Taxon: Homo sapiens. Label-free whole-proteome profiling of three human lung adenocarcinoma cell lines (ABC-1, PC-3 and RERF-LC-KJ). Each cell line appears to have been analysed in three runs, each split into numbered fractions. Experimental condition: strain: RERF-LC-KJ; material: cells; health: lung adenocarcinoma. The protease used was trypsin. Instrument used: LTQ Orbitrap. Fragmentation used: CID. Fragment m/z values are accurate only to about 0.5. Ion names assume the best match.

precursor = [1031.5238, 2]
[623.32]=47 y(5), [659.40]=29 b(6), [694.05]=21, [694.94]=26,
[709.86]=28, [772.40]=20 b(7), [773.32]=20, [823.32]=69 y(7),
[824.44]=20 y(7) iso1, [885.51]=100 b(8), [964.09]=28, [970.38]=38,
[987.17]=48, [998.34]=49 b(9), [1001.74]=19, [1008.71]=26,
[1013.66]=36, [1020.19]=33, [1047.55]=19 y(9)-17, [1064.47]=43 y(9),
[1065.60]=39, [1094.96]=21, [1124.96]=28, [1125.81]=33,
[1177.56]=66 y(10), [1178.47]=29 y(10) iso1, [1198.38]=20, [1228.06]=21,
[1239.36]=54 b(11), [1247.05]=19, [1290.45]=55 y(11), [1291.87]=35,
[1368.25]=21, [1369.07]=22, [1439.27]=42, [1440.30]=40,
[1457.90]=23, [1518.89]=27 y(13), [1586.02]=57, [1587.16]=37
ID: DLEDADLLIQLEAFEEAK, near certain
Mods: none
Calculated mass: 2061.0154 Da
Error: +8.6 ppm
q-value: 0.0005
Protein: Inverted formin-2 (INF2, Q27J81)
Taxon: Homo sapiens
Residues whose order the peaks leave open: D1-A5, Q10-L11, E12-A13, F14-K18